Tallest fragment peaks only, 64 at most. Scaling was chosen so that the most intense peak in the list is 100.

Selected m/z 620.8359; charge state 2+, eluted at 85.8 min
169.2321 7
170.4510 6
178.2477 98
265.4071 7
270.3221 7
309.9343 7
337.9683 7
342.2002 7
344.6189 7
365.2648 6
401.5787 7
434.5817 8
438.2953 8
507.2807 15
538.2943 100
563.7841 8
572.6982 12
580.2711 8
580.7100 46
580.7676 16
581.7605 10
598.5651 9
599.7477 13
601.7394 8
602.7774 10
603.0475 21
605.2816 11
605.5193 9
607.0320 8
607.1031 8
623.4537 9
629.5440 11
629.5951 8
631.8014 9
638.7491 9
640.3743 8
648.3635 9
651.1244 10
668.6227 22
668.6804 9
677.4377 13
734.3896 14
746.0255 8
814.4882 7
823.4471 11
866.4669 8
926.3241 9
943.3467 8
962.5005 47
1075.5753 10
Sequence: KVM(+15.99)PYVDILF, 90%
Chemical formula: C60H93N11O15S
Monoisotopic mass: 1239.6573 Da
Precursor error: -0.1 ppm
Share of listed intensity explained: 27%
Bonds covered: 4 of 9
Order not shown by the fragments: K1-M3, P4-V6, D7-I8
Matched peaks: 507.2807 y4, 866.4669 y7, 734.3896 b6, 962.5005 b8, 1075.5753 b9, 538.2943 b9²⁺, 342.2002 int(DIL)

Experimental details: The sample is from Homo sapiens. Protease digestion: not performed. Fragmented using CID.